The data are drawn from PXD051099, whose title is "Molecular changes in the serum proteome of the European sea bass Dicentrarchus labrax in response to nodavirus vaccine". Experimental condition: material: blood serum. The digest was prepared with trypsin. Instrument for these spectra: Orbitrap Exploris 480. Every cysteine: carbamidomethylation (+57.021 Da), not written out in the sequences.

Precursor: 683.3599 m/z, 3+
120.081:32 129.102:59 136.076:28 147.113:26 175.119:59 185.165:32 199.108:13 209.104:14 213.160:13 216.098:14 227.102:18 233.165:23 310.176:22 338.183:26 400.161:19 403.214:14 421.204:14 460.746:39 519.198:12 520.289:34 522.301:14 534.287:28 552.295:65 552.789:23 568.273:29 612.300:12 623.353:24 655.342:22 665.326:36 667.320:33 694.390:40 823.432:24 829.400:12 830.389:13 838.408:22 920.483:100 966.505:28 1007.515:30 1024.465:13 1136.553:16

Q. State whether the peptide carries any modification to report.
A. No, nothing to report.

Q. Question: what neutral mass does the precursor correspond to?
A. With 1.00728 as the proton mass, (m/z − 1.00728) × 3 = 2047.058 Da.

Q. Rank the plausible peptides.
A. LVKDLQSQESPEATAYLR
Confidence: confident, 99%

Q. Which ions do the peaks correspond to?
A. imm. Y 136.08, y1+ 175.12, a2+ 185.17, int(PE-CO) 199.11, b2+ 213.16, int(QS) 216.10, int(PE) 227.10, y7-H2O++ 403.21, y8++ 460.75, y4+ 522.30, y5+ 623.35, y12-H2O++ 667.32, y6+ 694.39, y7+ 823.43, y8+ 920.48, y9+ 1007.52, y10+ 1136.55